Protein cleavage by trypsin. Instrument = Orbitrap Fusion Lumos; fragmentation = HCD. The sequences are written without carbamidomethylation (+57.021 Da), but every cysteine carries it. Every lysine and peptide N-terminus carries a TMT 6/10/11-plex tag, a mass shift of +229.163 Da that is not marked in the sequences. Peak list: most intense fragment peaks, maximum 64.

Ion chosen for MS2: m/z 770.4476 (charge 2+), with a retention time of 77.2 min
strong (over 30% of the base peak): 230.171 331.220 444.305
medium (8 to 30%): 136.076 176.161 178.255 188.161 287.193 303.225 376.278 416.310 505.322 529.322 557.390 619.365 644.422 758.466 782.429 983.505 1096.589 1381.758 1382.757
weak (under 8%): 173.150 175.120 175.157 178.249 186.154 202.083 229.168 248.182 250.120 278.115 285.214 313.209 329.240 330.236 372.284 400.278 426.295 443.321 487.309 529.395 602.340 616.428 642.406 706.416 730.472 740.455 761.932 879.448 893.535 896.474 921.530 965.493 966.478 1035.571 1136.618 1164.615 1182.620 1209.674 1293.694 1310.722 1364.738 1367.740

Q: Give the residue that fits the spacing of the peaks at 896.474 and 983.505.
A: Peak-to-peak difference 87.031; matches serine (S), residue mass 87.032.

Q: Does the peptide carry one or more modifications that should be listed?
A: No, none.

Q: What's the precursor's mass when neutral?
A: From (m/z − 1.00728) × 2 we get 1538.881 Da.

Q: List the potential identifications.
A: TILSNYNEK
Conf.: 0.99

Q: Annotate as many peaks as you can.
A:
- y1, 376.28
- y2, 505.32
- y3, 619.37
- y4, 782.43
- y5, 896.47
- y6, 983.51
- y7, 1096.59
- y8, 1209.67
- b1, 331.22
- b2, 444.31
- b3, 557.39
- b4, 644.42
- b5, 758.47
- b6, 921.53
- b7, 1035.57
- b8, 1164.62
- y2-18, 487.31
- y3-17, 602.34
- y5-17, 879.45
- y6-18, 965.49
- y6-17, 966.48
- b2-18, 426.30
- b5-18, 740.46
- a1, 303.23
- a2, 416.31
- a3, 529.40
- a4, 616.43
- a5, 730.47
- a6, 893.54
- a8, 1136.62
- precursor-17^2, 761.93
- int. SN, 202.08
- int. NY-28, 250.12
- int. NY, 278.12
- Y immonium, 136.08
- tag ion, 230.17